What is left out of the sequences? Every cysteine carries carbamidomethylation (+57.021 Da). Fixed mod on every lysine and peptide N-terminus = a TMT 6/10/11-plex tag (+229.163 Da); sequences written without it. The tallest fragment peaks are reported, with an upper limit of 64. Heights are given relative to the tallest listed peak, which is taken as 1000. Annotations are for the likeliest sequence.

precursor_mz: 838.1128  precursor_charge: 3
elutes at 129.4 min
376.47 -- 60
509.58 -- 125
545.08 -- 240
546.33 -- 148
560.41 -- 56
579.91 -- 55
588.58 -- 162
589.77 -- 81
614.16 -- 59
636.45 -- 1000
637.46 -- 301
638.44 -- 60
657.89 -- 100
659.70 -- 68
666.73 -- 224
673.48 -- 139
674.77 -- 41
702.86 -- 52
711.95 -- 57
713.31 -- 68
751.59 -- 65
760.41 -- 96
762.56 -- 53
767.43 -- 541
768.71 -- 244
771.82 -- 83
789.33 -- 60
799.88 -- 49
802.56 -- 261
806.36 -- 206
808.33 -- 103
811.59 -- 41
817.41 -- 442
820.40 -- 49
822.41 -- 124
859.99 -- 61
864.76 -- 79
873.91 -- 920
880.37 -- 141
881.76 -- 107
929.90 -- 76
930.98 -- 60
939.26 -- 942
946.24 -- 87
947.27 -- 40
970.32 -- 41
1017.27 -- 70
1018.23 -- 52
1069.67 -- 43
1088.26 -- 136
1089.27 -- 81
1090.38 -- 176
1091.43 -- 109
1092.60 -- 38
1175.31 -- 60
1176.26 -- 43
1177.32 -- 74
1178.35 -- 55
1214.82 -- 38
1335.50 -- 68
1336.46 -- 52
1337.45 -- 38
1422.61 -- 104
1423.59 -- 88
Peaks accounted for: 545.08 b10^2; 560.41 b4; 588.58 b11^2; 636.45 y3; 637.46 y3 isotope; 673.48 b5; 702.86 b13-H2O^2; 711.95 b13^2; 760.41 b6 or b14^2; 767.43 y4; 817.41 b7; 873.91 b16^2; 880.37 y5; 929.90 b17-H2O^2; 939.26 b17^2; 946.24 b8; 947.27 b8 isotope; 1090.38 y7 or y19-NH3^2; 1335.50 b12; 1336.46 b12 isotope; 1422.61 b13; 1423.59 b13 isotope
Possible peptides:
1. STAALSGEAASCSPIIMPYK (0.99)
Precursor error: +1.9 ppm; Bonds covered: 11 of 19; Source protein: Ensconsin (MAP7, Q14244); Organism: Homo sapiens; Residues the ladder does not order: S1-A4, S6-G7, P14-I15, P18-K20

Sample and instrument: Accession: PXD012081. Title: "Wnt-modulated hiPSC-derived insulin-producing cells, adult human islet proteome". Species sampled: Homo sapiens. Conditions of this sample: run type: fraction series; material: hiPSC-derived pancreatic endocrine cells and adult pancreatic islets (mixed in TMT pool); extract: basic pH reversed-phase peptide fraction. Proteins were cut into peptides with trypsin. Tandem mass spectra were obtained on Orbitrap Fusion by means of CID fragmentation. Fragment m/z values are accurate only to about 0.5.